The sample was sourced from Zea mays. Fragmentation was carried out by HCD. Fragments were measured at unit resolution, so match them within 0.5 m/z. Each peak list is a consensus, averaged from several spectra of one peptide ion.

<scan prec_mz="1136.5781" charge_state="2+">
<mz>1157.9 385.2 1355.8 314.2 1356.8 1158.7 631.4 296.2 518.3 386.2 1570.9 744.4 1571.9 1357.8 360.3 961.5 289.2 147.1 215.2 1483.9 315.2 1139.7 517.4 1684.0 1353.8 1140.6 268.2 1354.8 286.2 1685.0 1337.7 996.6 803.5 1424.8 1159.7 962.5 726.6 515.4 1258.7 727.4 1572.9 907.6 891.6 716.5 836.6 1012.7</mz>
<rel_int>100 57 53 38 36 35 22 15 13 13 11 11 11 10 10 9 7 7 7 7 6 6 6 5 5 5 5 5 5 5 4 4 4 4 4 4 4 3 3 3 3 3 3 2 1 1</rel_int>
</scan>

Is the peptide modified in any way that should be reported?
No modifications to list.

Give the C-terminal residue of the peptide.
Lysine (K)

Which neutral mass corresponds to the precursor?
From (m/z − 1.00728) × 2 we get 2271.142 Da.

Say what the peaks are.
y1 +K	147.1
y3 +AA	289.2
y4 +A	360.3
y7 +EAA	631.4
y9 +GD	803.5
y11 +AS	961.5
y14 +TPV	1258.7
y15 +P	1355.8
y16 +K	1483.9
y17 +S	1570.9
y18 +I	1684.0
y13-H2O	1139.7
y15-H2O	1337.7
b10-H2O	996.6
y11 13C	962.5
y15 13C	1356.8
y17 13C	1571.9
y18 13C	1685.0

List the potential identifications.
ATVAMDISKPTPVASGDEAAAAAK
Probability correct: 99%

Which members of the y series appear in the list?
y1, y3, y4, y7, y9, y11, y14, y15, y16, y17 and y18.

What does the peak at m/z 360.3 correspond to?
The peak at m/z 360.3 comes from y4, that is, the last 4 residues (AAAK), charge 1+.